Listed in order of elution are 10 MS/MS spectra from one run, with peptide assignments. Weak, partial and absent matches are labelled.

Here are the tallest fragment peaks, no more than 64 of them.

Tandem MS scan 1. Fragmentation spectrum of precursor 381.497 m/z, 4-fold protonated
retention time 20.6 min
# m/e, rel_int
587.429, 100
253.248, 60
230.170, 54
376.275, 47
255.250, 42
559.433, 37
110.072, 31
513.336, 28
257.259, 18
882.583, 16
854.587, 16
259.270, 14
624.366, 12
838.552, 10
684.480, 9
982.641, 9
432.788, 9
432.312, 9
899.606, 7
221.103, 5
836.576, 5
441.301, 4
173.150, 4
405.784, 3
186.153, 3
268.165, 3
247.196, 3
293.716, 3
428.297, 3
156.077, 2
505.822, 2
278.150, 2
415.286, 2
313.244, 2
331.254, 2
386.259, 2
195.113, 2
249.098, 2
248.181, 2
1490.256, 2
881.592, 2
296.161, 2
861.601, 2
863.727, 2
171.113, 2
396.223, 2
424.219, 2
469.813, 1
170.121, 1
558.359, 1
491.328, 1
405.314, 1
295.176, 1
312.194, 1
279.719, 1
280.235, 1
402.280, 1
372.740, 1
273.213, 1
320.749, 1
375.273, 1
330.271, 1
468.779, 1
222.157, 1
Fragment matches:
mz,ion
376.275,y1 +K[TMT6plex]
513.336,y2 +H
468.779,y6^2
587.429,b1 +[TMT6plex]-K[TMT6plex]
684.480,b2 +P
882.583,b4 +PT
505.822,b5^2 +Q
624.366,y3-NH3
432.788,b4-H2O^2
559.433,a1
854.587,a4
195.113,int. PP
278.150,int. PPT-H2O
296.161,int. PPT
424.219,int. PPTQ
110.072,imm. H
230.170,whole tag
Peptide call: [TMT6plex]-K[TMT6plex]PPTQHK[TMT6plex]
Conf.: leaning, 75%

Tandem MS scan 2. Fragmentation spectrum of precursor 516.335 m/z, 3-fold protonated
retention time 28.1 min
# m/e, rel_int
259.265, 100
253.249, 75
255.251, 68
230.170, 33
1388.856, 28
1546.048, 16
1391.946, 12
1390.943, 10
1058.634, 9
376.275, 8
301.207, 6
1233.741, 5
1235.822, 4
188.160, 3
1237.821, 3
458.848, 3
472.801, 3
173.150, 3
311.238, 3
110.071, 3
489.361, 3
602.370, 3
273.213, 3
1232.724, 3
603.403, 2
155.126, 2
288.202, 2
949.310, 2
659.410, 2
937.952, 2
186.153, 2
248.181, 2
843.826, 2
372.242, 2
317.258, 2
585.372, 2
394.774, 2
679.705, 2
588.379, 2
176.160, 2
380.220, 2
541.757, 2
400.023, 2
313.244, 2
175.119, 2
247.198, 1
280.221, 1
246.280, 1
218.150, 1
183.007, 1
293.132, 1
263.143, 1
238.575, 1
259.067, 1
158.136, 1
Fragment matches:
mz,ion
376.275,y1 +K[TMT6plex]
489.361,y2 +L
603.403,y3 +N
588.379,y6^2 +K[TMT6plex]SQ
301.207,b1 +[TMT6plex]-A
372.242,b2 +A
472.801,b5^2 +K[TMT6plex]SQ
1058.634,b6 +N
273.213,a1
230.170,whole tag
Peptide call: [TMT6plex]-AAK[TMT6plex]SQNLK[TMT6plex]
Conf.: leaning, 80%

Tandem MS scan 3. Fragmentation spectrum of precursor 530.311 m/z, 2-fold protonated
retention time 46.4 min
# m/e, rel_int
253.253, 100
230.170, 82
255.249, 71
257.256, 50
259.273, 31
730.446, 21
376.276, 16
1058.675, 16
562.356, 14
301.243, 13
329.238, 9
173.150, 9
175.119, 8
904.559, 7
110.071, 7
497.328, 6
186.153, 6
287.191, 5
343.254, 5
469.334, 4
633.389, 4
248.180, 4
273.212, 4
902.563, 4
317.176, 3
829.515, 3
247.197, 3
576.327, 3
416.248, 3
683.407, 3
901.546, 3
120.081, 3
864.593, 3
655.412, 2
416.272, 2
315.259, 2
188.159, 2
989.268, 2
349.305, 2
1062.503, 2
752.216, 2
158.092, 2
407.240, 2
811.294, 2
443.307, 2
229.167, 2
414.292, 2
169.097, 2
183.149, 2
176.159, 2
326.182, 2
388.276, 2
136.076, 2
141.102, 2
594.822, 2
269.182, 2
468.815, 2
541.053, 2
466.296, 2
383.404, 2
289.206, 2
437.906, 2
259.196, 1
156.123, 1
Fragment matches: none
Peptide call: no peptide assigned

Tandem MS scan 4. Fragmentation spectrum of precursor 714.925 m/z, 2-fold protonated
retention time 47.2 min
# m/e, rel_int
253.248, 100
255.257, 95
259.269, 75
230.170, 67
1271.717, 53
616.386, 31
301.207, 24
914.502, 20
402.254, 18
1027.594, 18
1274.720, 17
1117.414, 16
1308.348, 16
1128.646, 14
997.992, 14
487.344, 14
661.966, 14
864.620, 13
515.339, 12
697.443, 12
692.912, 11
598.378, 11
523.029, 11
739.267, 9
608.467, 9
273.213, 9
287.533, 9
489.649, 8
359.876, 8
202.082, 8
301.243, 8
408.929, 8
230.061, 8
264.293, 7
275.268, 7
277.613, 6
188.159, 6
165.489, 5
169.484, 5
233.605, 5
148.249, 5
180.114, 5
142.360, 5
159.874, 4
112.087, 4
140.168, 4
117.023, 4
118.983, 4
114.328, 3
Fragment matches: none
Peptide call: none found

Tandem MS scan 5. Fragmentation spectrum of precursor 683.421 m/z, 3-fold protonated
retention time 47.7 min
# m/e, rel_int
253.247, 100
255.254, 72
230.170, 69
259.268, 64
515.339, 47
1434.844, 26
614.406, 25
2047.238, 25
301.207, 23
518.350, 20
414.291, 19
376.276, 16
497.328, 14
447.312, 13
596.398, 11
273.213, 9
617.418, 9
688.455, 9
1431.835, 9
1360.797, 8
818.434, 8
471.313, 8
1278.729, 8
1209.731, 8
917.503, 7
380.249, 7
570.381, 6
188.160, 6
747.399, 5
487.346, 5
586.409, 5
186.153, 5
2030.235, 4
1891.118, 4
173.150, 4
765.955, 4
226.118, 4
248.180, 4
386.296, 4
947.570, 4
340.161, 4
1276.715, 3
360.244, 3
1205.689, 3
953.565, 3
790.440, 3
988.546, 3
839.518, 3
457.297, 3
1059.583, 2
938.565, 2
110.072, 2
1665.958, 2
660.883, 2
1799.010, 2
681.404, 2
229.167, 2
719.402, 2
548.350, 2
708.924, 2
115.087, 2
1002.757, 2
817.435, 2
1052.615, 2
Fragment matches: none
Peptide call: no confident match

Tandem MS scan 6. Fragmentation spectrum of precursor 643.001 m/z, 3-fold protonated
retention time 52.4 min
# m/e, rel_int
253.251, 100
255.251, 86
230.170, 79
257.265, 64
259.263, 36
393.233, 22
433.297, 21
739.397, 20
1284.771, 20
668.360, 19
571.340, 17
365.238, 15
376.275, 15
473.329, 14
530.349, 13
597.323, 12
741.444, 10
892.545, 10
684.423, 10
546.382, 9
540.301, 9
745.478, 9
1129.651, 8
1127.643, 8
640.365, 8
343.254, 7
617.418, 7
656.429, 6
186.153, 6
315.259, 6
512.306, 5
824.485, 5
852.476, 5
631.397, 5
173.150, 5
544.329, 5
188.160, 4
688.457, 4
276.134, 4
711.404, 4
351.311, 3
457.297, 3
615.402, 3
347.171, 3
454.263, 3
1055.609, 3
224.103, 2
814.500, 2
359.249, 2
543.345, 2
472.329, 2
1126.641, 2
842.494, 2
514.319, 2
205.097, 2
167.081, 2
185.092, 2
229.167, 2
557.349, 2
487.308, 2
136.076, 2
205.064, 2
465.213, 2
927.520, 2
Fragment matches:
mz,ion
376.275,y1 +K[+229.1629]
473.329,y2 +P
530.349,y3 +G
631.397,y4 +T
343.254,b1 +[+229.1629]-L
457.297,b2 +N
514.319,b3 +G
571.340,b4 +G
684.423,b5 +L
741.444,b6 +G
842.494,b7 +T
359.249,y1-NH3
824.485,b7-H2O
315.259,a1
543.345,a4
656.429,a5
814.500,a7
230.170,whole tag
Peptide call: [+229.1629]-LNGGLGTTM[+15.9949]GC[+45.9877]TGPK[+229.1629]
Conf.: fairly confident, 90%
Looks chimeric with: [TMT6plex]-YFGAAIGK[TMT6plex], 2+, precursor 642.89. Ions: y2 433.297, b2 540.301, y3 546.382, b3 597.323, y4 617.418, b4 668.360, y5 688.457, b5 739.397, y6 745.478, b6 852.476, y7 892.545

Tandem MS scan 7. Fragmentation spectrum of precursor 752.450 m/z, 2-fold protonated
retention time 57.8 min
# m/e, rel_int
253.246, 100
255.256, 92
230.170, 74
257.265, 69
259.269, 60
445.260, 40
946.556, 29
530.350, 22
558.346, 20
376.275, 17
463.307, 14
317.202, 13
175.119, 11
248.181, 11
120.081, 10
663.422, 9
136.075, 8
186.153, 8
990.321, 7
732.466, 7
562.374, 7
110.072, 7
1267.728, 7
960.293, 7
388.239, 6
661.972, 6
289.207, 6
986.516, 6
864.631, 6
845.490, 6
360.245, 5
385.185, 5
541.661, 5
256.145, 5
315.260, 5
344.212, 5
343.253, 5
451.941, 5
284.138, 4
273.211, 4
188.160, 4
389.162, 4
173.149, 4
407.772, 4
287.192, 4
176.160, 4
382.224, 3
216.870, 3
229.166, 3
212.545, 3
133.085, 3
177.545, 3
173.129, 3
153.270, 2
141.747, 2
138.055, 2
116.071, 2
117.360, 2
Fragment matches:
mz,ion
376.275,y1 +K[TMT6plex]
463.307,y2 +S
562.374,y3 +V
663.422,y4 +T
946.556,y6 +PW
317.202,b1 +[TMT6plex]-S
388.239,b2 +A
445.260,b3 +G
558.346,b4 +L
289.207,a1
360.245,a2
530.350,a4
385.185,int. PWT
230.170,whole tag
Peptide call: [TMT6plex]-SAGLPWTVSK[TMT6plex]
Conf.: confident, 98%
Modified residues: a TMT 6/10/11-plex tag on the N-terminus and a TMT 6/10/11-plex tag on K10; Elemental formula: C64[13C]8H116N14[15N]2O18; Explained intensity: 34%; Backbone bonds with an ion: 8 of 9

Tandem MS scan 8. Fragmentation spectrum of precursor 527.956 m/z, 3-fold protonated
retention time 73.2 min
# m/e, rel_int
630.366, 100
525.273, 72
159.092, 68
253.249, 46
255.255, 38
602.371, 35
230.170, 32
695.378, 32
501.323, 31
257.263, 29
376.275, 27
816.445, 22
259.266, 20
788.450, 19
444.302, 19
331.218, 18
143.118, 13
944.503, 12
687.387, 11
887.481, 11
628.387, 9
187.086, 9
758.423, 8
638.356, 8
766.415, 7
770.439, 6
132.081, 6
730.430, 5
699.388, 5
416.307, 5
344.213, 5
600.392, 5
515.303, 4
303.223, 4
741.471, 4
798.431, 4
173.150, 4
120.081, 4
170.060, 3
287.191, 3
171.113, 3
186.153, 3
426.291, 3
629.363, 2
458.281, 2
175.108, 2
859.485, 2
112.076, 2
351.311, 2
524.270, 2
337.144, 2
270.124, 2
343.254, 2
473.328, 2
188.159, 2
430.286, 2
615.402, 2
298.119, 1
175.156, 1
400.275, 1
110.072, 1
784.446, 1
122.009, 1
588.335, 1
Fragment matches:
mz,ion
376.275,y1 +K[+229.1629]
525.273,y2 +C[+45.9877]
638.356,y3 +L
695.378,y4 +G
766.415,y5 +A
331.218,b1 +[+229.1629]-T
444.302,b2 +L
501.323,b3 +G
630.366,b4 +E
816.445,b5 +W
887.481,b6 +A
944.503,b7 +G
426.291,b2-H2O
798.431,b5-H2O
303.223,a1
416.307,a2
473.328,a3
602.371,a4
788.450,a5
859.485,a6
143.118,int. LG-CO
171.113,int. LG
159.092,imm. W
230.170,whole tag
Peptide call: [+229.1629]-TLGEWAGLC[+45.9877]K[+229.1629]
Conf.: fairly confident, 90%

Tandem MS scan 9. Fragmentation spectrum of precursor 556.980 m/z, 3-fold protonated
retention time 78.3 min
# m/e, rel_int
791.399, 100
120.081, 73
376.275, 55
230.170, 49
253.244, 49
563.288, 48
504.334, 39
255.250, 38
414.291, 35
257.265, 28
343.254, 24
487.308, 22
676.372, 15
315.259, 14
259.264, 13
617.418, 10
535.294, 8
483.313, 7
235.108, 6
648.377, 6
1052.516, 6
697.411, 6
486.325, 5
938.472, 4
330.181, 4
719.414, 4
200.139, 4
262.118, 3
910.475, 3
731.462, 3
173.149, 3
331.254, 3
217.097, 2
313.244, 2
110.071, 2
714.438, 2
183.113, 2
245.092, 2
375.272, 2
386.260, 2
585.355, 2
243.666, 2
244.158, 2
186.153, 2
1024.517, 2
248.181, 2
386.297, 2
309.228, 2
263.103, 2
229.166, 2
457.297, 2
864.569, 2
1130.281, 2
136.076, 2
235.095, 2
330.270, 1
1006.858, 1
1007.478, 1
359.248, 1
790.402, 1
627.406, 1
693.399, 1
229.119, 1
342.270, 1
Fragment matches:
mz,ion
376.275,y1 +K[+229.1629]
504.334,y2 +Q
617.418,y3 +L
731.462,y4 +N
343.254,b1 +[+229.1629]-I
414.291,b2 +A
563.288,b3 +C[+45.9877]
676.372,b4 +L
791.399,b5 +D
938.472,b6 +F
1052.516,b7 +N
359.248,y1-NH3
486.325,y2-H2O
487.308,y2-NH3
244.158,y2-NH3^2
714.438,y4-NH3
315.259,a1
386.297,a2
535.294,a3
648.377,a4
910.475,a6
1024.517,a7
229.119,int. LD
235.108,int. DF-CO
262.118,int. FN
263.103,int. DF
120.081,imm. F
230.170,whole tag
Peptide call: [+229.1629]-IAC[+45.9877]LDFNLQK[+229.1629]
Conf.: fairly confident, 90%

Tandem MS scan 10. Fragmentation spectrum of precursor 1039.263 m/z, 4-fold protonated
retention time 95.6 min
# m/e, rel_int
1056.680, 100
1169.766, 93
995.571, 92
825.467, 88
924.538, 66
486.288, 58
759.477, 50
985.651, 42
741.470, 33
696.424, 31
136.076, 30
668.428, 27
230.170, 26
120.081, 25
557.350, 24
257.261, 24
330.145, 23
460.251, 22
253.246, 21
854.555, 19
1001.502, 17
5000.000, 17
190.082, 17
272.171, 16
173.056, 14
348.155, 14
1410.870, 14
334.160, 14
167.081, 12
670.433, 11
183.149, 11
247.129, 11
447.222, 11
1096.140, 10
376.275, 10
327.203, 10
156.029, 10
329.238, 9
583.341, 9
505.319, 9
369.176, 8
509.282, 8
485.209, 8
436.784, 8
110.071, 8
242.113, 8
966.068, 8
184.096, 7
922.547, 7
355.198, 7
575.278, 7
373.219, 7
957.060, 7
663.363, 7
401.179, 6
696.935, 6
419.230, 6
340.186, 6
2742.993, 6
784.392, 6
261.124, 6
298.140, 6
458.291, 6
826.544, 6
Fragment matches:
mz,ion
190.082,y2 +NG
784.392,y9
486.288,b3 +[+229.1629]-AGQ
583.341,b4 +P
696.424,b5 +I
825.467,b6 +E
924.538,b7 +V
995.571,b8 +A
173.056,y2-NH3
458.291,a3
668.428,a5
327.203,int. GAVV
330.145,int. PSY-H2O
340.186,int. PIE
348.155,int. PSY
355.198,int. VAPS
401.179,int. ASNQ
419.230,int. FLAS
447.222,int. PSYV
110.071,imm. H
120.081,imm. F
136.076,imm. Y
230.170,whole tag
Peptide call: [+229.1629]-AGQPIEVAPSYVFLASNQC[+45.9877]SSYFTGQVLHPNGGAVVNG
Conf.: tentative, 60%

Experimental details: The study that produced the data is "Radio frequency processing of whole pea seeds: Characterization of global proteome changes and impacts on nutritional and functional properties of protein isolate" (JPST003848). The origin of the sample is Lathyrus oleraceus subsp. oleraceus. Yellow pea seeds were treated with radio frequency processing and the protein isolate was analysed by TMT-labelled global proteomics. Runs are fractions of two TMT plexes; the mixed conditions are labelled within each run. Sample details: material: seed protein isolate. Digestion: trypsin. The instrument was Q Exactive.